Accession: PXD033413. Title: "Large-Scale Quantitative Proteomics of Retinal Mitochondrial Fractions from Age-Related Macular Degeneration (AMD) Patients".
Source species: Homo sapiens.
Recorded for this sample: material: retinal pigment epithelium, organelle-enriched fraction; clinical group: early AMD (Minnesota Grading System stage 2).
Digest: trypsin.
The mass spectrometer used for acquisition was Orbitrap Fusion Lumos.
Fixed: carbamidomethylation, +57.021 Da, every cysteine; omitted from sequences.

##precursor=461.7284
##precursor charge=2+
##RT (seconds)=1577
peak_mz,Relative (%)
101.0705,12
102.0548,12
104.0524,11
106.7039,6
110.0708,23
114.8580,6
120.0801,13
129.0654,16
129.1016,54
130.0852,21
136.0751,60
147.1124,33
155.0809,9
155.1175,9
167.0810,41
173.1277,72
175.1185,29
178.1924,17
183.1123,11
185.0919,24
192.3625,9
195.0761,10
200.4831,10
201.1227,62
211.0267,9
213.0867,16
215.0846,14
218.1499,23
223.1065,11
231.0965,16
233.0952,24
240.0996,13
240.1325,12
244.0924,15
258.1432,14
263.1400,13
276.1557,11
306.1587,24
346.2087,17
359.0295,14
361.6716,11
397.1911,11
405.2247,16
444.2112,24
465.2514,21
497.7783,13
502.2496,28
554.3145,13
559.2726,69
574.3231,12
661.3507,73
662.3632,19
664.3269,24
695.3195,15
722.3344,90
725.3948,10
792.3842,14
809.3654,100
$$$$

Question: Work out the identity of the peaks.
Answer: y1 147.1124 | y2 276.1557 | y4 502.2496 | y5 559.2726 | y6 722.3344 | y6++ 361.6716 | y7 809.3654 | b2 201.1227 | y1-H2O 129.1016 | y1-NH3 130.0852 | y2-H2O 258.1432 | b2-H2O 183.1123 | a2 173.1277 | int. GP 155.0809 | imm(E) 102.0548 | imm(Y) 136.0751

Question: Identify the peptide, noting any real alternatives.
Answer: LSYGPEEK
Posterior probability: 0.99

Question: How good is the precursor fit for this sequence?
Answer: The mass error is -2.3 ppm, as the calculated m/z is 461.7295.